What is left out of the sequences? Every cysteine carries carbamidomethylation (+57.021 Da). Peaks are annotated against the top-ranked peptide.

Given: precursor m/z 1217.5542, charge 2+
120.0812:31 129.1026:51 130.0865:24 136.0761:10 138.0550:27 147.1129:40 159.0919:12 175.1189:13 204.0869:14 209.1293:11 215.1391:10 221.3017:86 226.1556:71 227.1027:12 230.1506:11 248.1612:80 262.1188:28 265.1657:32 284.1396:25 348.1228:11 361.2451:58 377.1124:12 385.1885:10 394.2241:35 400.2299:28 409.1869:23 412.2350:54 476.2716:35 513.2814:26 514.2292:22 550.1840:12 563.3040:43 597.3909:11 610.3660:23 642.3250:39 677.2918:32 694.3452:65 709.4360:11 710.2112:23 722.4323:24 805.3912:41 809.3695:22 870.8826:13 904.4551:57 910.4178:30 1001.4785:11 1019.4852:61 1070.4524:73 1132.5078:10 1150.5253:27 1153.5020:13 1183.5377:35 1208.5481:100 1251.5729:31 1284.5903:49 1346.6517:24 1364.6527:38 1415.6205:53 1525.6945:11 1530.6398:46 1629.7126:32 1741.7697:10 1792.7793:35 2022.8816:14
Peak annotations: 147.1129 -> y1+ +K, 248.1612 -> y2+ +T, 361.2451 -> y3+ +I, 476.2716 -> y4+ +D, 563.3040 -> y5+ +S, 694.3452 -> y6+ +M, 809.3695 -> y7+ +D, 910.4178 -> y8+ +T, 1070.4524 -> y9+ +C, 1183.5377 -> y10+ +L, 1284.5903 -> y11+ +T, 1415.6205 -> y12+ +M, 1530.6398 -> y13+ +D, 1629.7126 -> y14+ +V, 1792.7793 -> y15+ +Y, 2022.8816 -> y17+ +TE, 1153.5020 -> y19++ +PW, 226.1556 -> b2+ +KP, 412.2350 -> b3+ +W, 513.2814 -> b4+ +T, 642.3250 -> b5+ +E, 805.3912 -> b6+ +Y, 904.4551 -> b7+ +V, 1019.4852 -> b8+ +D, 1150.5253 -> b9+ +M, 1251.5729 -> b10+ +T, 1364.6527 -> b11+ +L, 870.8826 -> b14++ +CTD, 129.1026 -> y1-H2O+, 130.0865 -> y1-NH3+, 230.1506 -> y2-H2O+, 209.1293 -> b2-NH3+, 394.2241 -> b3-H2O+, 1001.4785 -> b8-H2O+, 1132.5078 -> b9-H2O+, 1346.6517 -> b11-H2O+, 1208.5481 -> parent-H2O++, 215.1391 -> TL internal, 284.1396 -> PW internal, 348.1228 -> DMT internal, 377.1124 -> CTD internal, 385.1885 -> PWT internal, 514.2292 -> PWTE internal, 677.2918 -> PWTEY internal, 136.0761 -> imm Y, 159.0919 -> imm W
ID: KPWTEYVDMTLCTDMSDITK [99%]
Elemental formula: C105H164N24O36S3; Theoretical neutral mass: 2433.0902 Da; Share of listed intensity explained: 79%; Backbone bonds with an ion: 19 of 19; Protein: N-acetyltransferase 8 (NAT8, Q9UHE5); Measured neutral mass: 2433.094 Da; Order taken from the database: none

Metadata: Organism(s): Homo sapiens. Conditions of this sample: material: kidney tissue; method: LC-MS/MS, Q Exactive HF. Digested with trypsin. Spectra were acquired by HCD fragmentation.